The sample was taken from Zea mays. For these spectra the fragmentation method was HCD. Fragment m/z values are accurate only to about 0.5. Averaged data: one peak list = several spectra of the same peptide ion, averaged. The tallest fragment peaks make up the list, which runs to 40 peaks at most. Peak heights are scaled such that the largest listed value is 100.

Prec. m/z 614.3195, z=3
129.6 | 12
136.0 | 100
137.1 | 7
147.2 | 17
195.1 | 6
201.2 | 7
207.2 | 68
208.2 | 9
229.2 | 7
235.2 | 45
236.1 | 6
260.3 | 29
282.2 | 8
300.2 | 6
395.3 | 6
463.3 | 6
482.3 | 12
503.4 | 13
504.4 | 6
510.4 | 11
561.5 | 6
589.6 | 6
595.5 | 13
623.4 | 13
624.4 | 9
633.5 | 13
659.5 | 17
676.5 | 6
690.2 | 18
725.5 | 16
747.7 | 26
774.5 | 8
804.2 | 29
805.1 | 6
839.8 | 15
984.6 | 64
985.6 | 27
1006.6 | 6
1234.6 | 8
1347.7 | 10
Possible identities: {"YALDLSGHPLDGVGADIK": 0.99}
Formula: C82H129N21O27; Monoisotopic mass: 1839.9367 Da; Intensity explained: 72%; Cleavages seen: 12 of 17; Residues whose order the peaks leave open: S6-G7, P9-L10, G12-V13, G14-D16
Fragment matches:
129.6 | 12 (?)
136.0 | 100 (imm Y)
137.1 | 7 (?)
147.2 | 17 (y1)
195.1 | 6 (?)
201.2 | 7 (?)
207.2 | 68 (a2)
208.2 | 9 (?)
229.2 | 7 (?)
235.2 | 45 (b2)
236.1 | 6 (?)
260.3 | 29 (y2)
282.2 | 8 (?)
300.2 | 6 (?)
395.3 | 6 (?)
463.3 | 6 (b4)
482.3 | 12 (?)
503.4 | 13 (y5)
504.4 | 6 (?)
510.4 | 11 (?)
561.5 | 6 (y11++)
589.6 | 6 (?)
595.5 | 13 (?)
623.4 | 13 (?)
624.4 | 9 (?)
633.5 | 13 (y13++)
659.5 | 17 (y7)
676.5 | 6 (?)
690.2 | 18 (y14++)
725.5 | 16 (?)
747.7 | 26 (y15++)
774.5 | 8 (y8)
804.2 | 29 (y16++)
805.1 | 6 (?)
839.8 | 15 (y17++)
984.6 | 64 (y10)
985.6 | 27 (y10 M+1)
1006.6 | 6 (?)
1234.6 | 8 (?)
1347.7 | 10 (?)